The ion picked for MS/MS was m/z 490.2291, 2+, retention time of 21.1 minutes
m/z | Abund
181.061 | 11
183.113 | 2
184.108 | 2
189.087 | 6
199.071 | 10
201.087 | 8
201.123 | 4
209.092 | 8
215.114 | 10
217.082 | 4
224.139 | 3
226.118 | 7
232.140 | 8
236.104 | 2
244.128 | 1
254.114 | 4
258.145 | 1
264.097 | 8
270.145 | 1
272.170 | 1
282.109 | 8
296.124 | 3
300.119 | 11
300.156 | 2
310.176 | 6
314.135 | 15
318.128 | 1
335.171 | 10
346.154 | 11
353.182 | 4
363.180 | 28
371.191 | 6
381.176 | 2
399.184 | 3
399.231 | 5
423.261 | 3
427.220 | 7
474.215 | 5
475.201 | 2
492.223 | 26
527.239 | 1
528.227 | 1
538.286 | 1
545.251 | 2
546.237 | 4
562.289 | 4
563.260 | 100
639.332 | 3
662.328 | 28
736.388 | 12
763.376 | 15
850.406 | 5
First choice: ESTVAEMGR
P(correct): 0.99
Mods: none | Theoretical neutral mass: 978.4440 Da | Precursor error: -0.4 ppm | Share of listed intensity explained: 68% | Bond coverage: 7 of 8 | Source protein: Uncharacterized protein (LMXM_27_1220, E9AZ25) | Position in protein: 363-371 | Measured neutral mass: 978.444 Da
Assignments:
232.14 → y2+
363.18 → y3+
492.22 → y4+
563.26 → y5+
662.33 → y6+
763.38 → y7+
850.41 → y8+
217.08 → b2+
318.13 → b3+
215.11 → y2-NH3+
346.15 → y3-NH3+
474.22 → y4-H2O+
475.20 → y4-NH3+
545.25 → y5-H2O+
546.24 → y5-NH3+
199.07 → b2-H2O+
300.12 → b3-H2O+
399.18 → b4-H2O+
189.09 → a2+
183.11 → internal TV-H2O
201.09 → internal AE
201.12 → internal TV
300.16 → internal VAE
Further peaks fit a co-eluting peptide: DKPTDLYK, 2+, precursor 490.26. Ions: b2+ 244.13, y2+ 310.18, y3+ 423.26, y4+ 538.29, y5+ 639.33, y6+ 736.39

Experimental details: Taxon: Leishmania mexicana MHOM/GT/2001/U1103. Experimental condition: strain: MHOM/GT/2001/U1103 Cas9 T7; material: flagellar skeletons (axonemes) of promastigotes; genotype: parental (Cas9 T7); extract: detergent- and salt-insoluble flagellar skeleton fraction. Protein cleavage by trypsin. Instrument: Q Exactive (fragmentation by HCD).